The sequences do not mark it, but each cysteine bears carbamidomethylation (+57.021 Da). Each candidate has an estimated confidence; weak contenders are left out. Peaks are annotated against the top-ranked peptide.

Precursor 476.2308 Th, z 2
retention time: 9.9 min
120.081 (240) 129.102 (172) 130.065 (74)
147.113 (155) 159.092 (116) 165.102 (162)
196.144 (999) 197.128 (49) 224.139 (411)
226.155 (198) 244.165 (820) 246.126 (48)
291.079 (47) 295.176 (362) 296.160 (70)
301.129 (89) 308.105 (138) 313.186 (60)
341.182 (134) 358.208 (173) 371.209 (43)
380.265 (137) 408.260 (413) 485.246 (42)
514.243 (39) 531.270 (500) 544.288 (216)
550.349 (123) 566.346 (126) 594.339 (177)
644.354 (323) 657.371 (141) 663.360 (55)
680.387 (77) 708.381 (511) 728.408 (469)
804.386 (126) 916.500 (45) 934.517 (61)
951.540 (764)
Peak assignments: 531.27 = y4, 644.35 = y5, 804.39 = y6, 308.11 = b2, 514.24 = y4-NH3, 120.08 = immonium F
Proposed peptides:
1) FCLPCVR	95%
Monoisotopic mass: 950.4466 Da
Precursor error: +0.4 ppm
Backbone bonds with an ion: 3 of 6
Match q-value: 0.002
Observed mass: 950.447 Da
Residues whose order the peaks leave open: P4-R7

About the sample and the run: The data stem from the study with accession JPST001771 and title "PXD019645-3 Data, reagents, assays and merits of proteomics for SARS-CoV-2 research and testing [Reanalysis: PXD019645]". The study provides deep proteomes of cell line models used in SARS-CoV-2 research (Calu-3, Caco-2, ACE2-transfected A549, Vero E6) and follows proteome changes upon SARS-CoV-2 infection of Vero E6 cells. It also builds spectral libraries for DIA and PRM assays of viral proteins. Protein cleavage by trypsin. The data come from Orbitrap Fusion Lumos.